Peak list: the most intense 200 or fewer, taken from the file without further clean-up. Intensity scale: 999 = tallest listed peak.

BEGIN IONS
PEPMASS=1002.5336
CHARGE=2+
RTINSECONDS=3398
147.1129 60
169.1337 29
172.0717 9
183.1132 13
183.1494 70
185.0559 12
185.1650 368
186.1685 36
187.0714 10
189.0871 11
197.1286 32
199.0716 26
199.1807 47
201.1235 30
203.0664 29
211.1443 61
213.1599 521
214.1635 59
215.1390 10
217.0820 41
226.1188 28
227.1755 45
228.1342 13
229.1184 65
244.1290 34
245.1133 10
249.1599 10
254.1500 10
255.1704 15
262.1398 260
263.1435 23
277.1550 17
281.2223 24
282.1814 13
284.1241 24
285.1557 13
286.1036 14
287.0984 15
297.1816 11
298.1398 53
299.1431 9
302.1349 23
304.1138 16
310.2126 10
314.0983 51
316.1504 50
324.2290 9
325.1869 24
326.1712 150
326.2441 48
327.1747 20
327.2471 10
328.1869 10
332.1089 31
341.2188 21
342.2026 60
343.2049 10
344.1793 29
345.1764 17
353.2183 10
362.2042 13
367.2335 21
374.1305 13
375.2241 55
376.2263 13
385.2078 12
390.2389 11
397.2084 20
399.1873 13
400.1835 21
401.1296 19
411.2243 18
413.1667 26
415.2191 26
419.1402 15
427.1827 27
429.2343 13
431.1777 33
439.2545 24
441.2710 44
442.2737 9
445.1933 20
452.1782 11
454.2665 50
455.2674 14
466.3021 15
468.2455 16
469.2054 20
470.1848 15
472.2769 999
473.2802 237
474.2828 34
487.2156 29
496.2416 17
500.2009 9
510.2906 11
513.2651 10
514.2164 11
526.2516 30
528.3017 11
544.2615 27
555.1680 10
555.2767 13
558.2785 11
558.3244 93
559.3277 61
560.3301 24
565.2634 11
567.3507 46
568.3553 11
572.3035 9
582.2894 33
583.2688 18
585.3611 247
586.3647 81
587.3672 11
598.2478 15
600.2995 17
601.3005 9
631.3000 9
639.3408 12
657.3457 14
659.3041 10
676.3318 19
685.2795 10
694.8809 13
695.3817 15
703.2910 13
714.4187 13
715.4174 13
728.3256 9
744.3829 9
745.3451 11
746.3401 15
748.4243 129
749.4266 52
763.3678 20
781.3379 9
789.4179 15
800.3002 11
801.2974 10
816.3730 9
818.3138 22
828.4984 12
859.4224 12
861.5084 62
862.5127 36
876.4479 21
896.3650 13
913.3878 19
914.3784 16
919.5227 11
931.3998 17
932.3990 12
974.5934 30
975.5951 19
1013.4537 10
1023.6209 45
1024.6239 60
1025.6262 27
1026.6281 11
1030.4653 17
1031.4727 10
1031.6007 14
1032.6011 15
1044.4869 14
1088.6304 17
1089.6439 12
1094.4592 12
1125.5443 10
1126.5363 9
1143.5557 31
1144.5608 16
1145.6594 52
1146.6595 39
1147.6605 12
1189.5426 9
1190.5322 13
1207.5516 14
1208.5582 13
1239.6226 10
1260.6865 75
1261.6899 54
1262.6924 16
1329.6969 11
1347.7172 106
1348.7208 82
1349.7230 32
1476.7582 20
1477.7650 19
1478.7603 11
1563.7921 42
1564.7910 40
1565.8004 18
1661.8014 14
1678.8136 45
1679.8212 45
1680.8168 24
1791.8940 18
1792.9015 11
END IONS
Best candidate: VLIDSESN[Deamidated]GNLLYLPLDK (99%)
Theoretical neutral mass: 2003.0463 Da
Matched intensity: 76%
Backbone bonds with an ion: 16 of 17
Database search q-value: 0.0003
Taxon: Aliivibrio salmonicida
Order taken from the database: V1-L2
Annotation: 472.2769 -> y4 | 213.1599 -> b2 | 185.1650 -> a2 | 262.1398 -> y2 | 585.3611 -> y5 | 473.2802 -> y4 isotope | 326.1712 -> internal PLD | 748.4243 -> y6 | 1347.7172 -> y12 | 1348.7208 -> y12 isotope | 586.3647 -> y5 isotope | 1260.6865 -> y11 | 183.1494 -> internal LP-CO | 229.1184 -> internal ID | 861.5084 -> y7 | 211.1443 -> internal LP | 342.2026 -> internal LID | 147.1129 -> y1 | 214.1635 -> b2 isotope | 375.2241 -> y3 | 1261.6899 -> y11 isotope | 298.1398 -> internal IDS-H2O | 749.4266 -> y6 isotope | 1145.6594 -> y10 | 314.0983 -> internal DSE-H2O | 454.2665 -> y4-H2O | 316.1504 -> internal IDS | 326.2441 -> b3 | 199.1807 -> internal LI-CO | 567.3507 -> y5-H2O | 227.1755 -> internal LI | 1678.8136 -> y15 | 1679.8212 -> y15 isotope | 441.2710 -> b4 | 1563.7921 -> y14 | 217.0820 -> internal SE | 1564.7910 -> y14 isotope | 1146.6595 -> y10 isotope | 862.5127 -> y7 isotope | 186.1685 -> a2 isotope | 244.1290 -> y2-H2O | 474.2828 -> y4 2nd isotope | 1349.7230 -> y12 2nd isotope | 332.1089 -> internal DSE | 1143.5557 -> b11 | 974.5934 -> y8 | 201.1235 -> internal ID-CO | 203.0664 -> internal DS | 199.0716 -> internal SE-H2O | 1680.8168 -> y15 2nd isotope | 439.2545 -> internal LPLD | 263.1435 -> y2 isotope | 400.1835 -> internal N[Deamidated]GNL | 341.2188 -> internal NLL | 1476.7582 -> y13 | 327.1747 -> internal PLD isotope | 445.1933 -> internal IDSE | 975.5951 -> y8 isotope | 1477.7650 -> y13 isotope | 1565.8004 -> y14 2nd isotope | 1791.8940 -> y16 | 1088.6304 -> y9 | 277.1550 -> internal LY | 1030.4653 -> b10 | 1262.6924 -> y11 2nd isotope | 304.1138 -> internal SES | 1144.5608 -> b11 isotope | 419.1402 -> internal DSES | 287.0984 -> internal N[Deamidated]GN | 1661.8014 -> y15-NH3 | 286.1036 -> internal SES-H2O | 455.2674 -> y4-H2O isotope | 657.3457 -> b6 | 374.1305 -> internal SN[Deamidated]GN | 376.2263 -> y3 isotope | 429.2343 -> internal LIDS | 228.1342 -> internal NL | 285.1557 -> internal GNL | 1147.6605 -> y10 2nd isotope | 185.0559 -> internal DS-H2O | 639.3408 -> b6-H2O | 528.3017 -> b5 | 510.2906 -> b5-H2O | 568.3553 -> y5-H2O isotope | 189.0871 -> internal SE-CO | 1792.9015 -> y16 isotope | 1329.6969 -> y12-H2O | 587.3672 -> y5 2nd isotope | 1478.7603 -> y13 2nd isotope | 390.2389 -> internal LLY | 245.1133 -> y2-NH3 | 1125.5443 -> b11-H2O | 249.1599 -> internal LY-CO | 327.2471 -> b3 isotope | 1031.4727 -> b10 isotope | 343.2049 -> internal LID isotope | 442.2737 -> b4 isotope | 324.2290 -> internal LPL | 299.1431 -> internal IDS-H2O isotope | 172.0717 -> internal GN | 744.3829 -> b7

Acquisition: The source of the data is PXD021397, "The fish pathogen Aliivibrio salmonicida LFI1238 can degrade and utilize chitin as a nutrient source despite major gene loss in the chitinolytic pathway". The sample was obtained from Aliivibrio salmonicida LFI1238. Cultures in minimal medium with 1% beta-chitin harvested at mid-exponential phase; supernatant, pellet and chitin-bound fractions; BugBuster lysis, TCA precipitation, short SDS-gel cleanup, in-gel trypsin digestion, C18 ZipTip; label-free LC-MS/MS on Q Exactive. Sample details: strain: LFI1238; medium: minimal medium with 1% beta-chitin as sole carbon source; time: mid-exponential phase. The protein sample was treated with trypsin for digestion. Data were collected with HCD fragmentation on Q Exactive.